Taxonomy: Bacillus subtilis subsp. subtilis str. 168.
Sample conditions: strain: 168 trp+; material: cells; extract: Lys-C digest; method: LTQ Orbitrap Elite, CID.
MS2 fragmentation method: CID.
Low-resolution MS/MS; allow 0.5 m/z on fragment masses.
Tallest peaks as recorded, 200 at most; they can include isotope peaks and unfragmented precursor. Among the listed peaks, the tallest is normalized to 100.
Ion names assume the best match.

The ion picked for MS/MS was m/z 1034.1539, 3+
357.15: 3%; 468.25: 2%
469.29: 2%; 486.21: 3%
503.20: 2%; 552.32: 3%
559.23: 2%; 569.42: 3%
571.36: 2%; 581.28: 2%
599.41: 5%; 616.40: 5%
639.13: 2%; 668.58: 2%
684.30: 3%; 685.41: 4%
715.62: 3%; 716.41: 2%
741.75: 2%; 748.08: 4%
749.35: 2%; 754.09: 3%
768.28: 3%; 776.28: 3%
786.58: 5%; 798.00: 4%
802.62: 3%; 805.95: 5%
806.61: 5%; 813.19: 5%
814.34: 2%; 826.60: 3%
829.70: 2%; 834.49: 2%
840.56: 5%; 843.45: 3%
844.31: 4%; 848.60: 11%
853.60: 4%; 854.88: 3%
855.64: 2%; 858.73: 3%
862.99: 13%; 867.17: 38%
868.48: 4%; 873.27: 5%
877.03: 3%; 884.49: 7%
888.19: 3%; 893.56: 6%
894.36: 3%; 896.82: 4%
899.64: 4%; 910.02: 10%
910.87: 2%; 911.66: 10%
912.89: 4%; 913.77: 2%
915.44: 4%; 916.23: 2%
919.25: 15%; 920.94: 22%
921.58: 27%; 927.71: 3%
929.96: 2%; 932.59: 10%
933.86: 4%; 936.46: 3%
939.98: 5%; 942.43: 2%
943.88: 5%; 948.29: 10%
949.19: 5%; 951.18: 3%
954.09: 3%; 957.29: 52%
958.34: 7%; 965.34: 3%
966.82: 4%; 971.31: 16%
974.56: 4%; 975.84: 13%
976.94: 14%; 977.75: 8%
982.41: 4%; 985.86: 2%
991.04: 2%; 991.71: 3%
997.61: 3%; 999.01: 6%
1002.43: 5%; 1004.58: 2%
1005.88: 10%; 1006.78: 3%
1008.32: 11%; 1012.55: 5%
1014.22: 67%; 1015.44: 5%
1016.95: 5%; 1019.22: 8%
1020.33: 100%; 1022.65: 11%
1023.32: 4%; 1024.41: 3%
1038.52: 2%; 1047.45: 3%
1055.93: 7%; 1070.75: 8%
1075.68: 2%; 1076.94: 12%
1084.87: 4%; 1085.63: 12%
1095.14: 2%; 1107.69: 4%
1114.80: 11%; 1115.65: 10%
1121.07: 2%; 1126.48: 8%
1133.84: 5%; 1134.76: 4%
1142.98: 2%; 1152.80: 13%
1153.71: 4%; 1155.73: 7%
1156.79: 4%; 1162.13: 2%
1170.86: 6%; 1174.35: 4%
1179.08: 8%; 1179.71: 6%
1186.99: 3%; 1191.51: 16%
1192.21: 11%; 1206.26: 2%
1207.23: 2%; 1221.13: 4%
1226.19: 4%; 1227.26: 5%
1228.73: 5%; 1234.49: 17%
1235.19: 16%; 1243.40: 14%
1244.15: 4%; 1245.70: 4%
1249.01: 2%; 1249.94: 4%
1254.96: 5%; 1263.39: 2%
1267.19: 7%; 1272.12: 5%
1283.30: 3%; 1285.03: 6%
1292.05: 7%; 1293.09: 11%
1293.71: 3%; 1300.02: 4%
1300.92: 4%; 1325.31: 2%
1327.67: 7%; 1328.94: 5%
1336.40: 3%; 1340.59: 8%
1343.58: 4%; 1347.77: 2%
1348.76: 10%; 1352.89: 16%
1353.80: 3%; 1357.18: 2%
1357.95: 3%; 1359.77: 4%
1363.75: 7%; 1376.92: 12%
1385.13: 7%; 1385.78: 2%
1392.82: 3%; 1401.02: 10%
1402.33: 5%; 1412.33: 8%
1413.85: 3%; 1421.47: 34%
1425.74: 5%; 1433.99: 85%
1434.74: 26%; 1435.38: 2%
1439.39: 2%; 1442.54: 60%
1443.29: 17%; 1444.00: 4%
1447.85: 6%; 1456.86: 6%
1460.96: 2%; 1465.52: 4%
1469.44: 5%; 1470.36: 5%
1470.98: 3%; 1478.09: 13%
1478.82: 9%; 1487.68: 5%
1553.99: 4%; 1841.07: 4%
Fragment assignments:
932.59  y9+
1047.45  y10+ +D
957.29  y16++
1014.22  y17++ +D
1114.80  y19++ +TV
1179.08  y20++ +E
1243.40  y21++ +Q
867.17  y22+++ +I
1401.02  y24++ +SD
976.94  y25+++ +Q
503.20  b4+
616.40  b5+ +I
873.27  b7+ +QE
1442.54  b24++
1478.09  b25++ +A
Peptide call: (+43.01)-EQSDIQETVDVYRQYRDASEQLADAK
Confidence: tentative, 60%
Not ruled out: none of these (tentative, 40%)